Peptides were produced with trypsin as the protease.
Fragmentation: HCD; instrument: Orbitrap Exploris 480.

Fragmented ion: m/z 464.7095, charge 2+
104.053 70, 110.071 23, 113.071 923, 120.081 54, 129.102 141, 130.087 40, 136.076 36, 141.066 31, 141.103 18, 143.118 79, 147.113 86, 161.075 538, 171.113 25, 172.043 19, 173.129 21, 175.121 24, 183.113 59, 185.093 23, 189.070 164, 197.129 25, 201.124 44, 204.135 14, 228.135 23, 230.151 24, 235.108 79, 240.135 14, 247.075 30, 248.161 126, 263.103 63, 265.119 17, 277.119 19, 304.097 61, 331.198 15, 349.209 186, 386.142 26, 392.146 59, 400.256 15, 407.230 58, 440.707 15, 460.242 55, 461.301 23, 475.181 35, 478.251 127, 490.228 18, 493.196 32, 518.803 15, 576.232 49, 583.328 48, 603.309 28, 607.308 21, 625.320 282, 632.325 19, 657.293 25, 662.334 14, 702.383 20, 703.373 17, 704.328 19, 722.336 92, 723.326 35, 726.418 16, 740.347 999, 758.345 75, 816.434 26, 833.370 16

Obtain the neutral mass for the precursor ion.
In daltons, 927.404, from (m/z − 1.00728) × 2.

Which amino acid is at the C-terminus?
K = lysine.

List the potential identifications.
GMDFETTK [confident, 99%]

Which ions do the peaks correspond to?
740.347 is y6 | 161.075 is a2 | 625.320 is y5 | 349.209 is y3 | 189.070 is b2 | 129.102 is y1-H2O | 478.251 is y4 | 248.161 is y2 | 722.336 is y6-H2O | 147.113 is y1 | 235.108 is int. DF-CO | 104.053 is imm. M | 263.103 is int. DF | 304.097 is b3 | 392.146 is int. DFE | 460.242 is y4-H2O | 120.081 is imm. F | 130.087 is y1-NH3 | 723.326 is y6-NH3 | 493.196 is int. DFET | 247.075 is int. MD | 230.151 is y2-H2O | 607.308 is y5-H2O | 277.119 is int. FE | 331.198 is y3-H2O

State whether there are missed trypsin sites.
None.